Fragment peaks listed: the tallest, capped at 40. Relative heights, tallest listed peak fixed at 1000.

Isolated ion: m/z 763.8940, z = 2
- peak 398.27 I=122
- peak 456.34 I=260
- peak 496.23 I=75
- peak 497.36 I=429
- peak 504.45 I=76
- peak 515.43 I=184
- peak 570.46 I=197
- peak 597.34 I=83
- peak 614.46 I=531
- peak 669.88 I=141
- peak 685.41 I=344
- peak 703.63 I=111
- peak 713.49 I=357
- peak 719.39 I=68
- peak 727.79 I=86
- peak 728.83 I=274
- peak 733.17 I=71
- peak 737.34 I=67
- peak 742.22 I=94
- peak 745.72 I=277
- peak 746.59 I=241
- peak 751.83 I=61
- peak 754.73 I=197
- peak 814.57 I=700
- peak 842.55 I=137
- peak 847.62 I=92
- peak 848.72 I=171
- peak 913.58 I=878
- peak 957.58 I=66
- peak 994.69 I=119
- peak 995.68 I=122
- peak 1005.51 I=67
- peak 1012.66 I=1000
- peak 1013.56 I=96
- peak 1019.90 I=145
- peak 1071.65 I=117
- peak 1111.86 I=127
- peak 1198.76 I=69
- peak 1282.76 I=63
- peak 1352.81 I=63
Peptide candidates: {"[+26.0157]-TNSSVVVEDNPAIR": 0.90}
Theoretical neutral mass: 1525.7736 Da | Error: -0.1 ppm | Bond coverage: 9 of 13 | Source protein: Large ribosomal subunit protein uL30 (rpmD, A6QJ74) | Taxon: Staphylococcus aureus | Precursor neutral mass: 1525.773 Da | Order not shown by the fragments: T1-S3, P11-I13
Interpreted peaks:
* 398.27 = b4-H2O
* 456.34 = y4
* 497.36 = b5-H2O
* 515.43 = b5
* 570.46 = y5
* 597.34 = b6-NH3
* 614.46 = b6
* 685.41 = y6
* 713.49 = b7
* 814.57 = y7
* 842.55 = b8
* 913.58 = y8
* 957.58 = b9
* 994.69 = y9-H2O
* 995.68 = y9-NH3
* 1012.66 = y9
* 1013.56 = y9 isotope
* 1071.65 = b10
* 1111.86 = y10
* 1198.76 = y11
* 1352.81 = b13

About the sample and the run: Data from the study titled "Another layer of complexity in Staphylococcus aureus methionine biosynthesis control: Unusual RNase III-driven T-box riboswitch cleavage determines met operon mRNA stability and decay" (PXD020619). Taxon: Staphylococcus aureus subsp. aureus str. Newman. The peptides come from proteins digested with trypsin. Fragmentation method: CID. Fragment masses are of low resolution, good to about 0.5 m/z.